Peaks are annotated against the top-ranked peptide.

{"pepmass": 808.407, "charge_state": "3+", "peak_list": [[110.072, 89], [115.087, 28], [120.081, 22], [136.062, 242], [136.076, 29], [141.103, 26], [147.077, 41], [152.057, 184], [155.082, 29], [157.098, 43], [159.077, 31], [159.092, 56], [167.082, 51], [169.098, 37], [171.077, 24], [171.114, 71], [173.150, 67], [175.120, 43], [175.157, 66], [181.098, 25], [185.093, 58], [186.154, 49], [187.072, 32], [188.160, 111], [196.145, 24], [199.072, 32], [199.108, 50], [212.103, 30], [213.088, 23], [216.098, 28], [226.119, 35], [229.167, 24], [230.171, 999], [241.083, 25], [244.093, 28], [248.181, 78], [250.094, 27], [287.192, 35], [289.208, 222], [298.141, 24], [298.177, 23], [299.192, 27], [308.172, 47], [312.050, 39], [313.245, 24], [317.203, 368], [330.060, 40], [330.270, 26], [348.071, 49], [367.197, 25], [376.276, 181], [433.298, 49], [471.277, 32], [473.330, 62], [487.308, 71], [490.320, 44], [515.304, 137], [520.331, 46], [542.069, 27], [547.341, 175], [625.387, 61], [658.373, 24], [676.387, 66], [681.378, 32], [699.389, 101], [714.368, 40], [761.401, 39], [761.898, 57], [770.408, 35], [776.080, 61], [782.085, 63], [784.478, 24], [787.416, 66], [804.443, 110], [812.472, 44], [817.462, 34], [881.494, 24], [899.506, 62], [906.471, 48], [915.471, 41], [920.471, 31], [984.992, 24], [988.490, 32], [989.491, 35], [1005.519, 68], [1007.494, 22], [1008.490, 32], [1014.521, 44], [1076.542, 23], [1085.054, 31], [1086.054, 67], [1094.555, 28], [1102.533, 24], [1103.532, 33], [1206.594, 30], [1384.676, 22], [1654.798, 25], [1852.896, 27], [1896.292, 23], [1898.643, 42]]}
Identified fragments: whole tag 230.171 | b1 317.203 | a1 289.208 | y1 376.276 | y4 547.341 | b3 515.304 | y6 804.443 | b5 699.389 | a3 487.308 | y6-NH3 787.416 | y5 676.387 | b7 899.506 | b13-H3PO4 2+ M+1 761.898 | y2 433.298 | y3 490.320 | b6 812.472 | b13-H3PO4 2+ 761.401 | y8-H3PO4 M+1 989.491 | y8-H3PO4 988.490 | b5-H2O 681.378 | internal EGG 244.093 | a6 784.478 | b7-H2O 881.494 | y5-H2O 658.373 | y9-H3PO4 1102.533 | internal PSL 298.177
ID: [+229.1629]-SPTPSLSPARNS[+79.9663]DQEGGGK[+229.1629], probability 0.85; alternatively [+229.1629]-SPTPSLS[+79.9663]PARNSDQEGGGK[+229.1629], probability 0.15
These differ only in where the modification sits.
PTMs: a TMT 6/10/11-plex tag on the N-terminus, phosphorylation on S12 and a TMT 6/10/11-plex tag on K19
Formula: C92[13C]8H166N27[15N]2O38P
Calculated mass: 2422.1895 Da
Protein: Serine/arginine repetitive matrix protein 1 (Srrm1, Q52KI8)
Protein's organism: Mus musculus

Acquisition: Material from Mus musculus was analysed. Experimental condition: strain: C57BL/6J; material: pancreatic islets.